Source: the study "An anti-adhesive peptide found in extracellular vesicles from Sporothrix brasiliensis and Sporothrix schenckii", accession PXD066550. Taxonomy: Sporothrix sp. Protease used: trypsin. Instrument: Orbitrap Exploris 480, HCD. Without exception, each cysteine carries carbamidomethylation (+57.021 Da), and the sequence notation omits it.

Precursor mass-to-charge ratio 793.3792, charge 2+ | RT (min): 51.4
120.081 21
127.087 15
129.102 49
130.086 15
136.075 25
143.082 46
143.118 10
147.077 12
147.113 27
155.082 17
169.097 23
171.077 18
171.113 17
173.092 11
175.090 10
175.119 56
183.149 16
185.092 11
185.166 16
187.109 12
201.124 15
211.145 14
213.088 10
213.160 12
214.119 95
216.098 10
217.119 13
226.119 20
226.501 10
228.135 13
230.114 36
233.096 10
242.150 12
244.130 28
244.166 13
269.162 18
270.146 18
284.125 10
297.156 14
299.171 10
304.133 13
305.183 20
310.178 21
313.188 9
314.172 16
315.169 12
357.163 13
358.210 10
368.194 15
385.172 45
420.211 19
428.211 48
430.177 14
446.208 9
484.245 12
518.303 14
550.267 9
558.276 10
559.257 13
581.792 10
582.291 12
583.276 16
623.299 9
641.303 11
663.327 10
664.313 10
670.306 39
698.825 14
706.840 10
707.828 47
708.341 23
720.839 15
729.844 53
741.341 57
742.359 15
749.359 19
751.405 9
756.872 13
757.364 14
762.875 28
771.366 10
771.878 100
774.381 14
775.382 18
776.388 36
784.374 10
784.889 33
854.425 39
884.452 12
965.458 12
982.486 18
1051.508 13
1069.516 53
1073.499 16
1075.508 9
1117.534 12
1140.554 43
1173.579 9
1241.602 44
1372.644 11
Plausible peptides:
  AAAMTASQLASYDSAK [0.99]
Formula: C66H108N18O25S; Precursor mass error: -1.0 ppm; Explained intensity: 34%; Bond coverage: 13 of 15; Precursor neutral mass: 1584.744 Da; Order not fixed by the main ion series: S14-A15
Annotation: b3 at 214.119 | y7 at 741.341 | y10 at 1069.516 | y1-H2O at 129.102 | b2 at 143.082 | y12 at 1241.602 | y11 at 1140.554 | y8 at 854.425 | y6 at 670.306 | y1 at 147.113 | imm Y at 136.075 | y3 at 305.183 | y4 at 420.211 | y9 at 982.486 | y5 at 583.276 | y2-NH3 at 201.124 | y1-NH3 at 130.086 | internal-AMT at 304.133 | y10-H2O at 1051.508 | y9-NH3 at 965.458 | y13 at 1372.644 | parent-H2O++ at 784.374 | internal-QLA at 313.188 | b5 at 446.208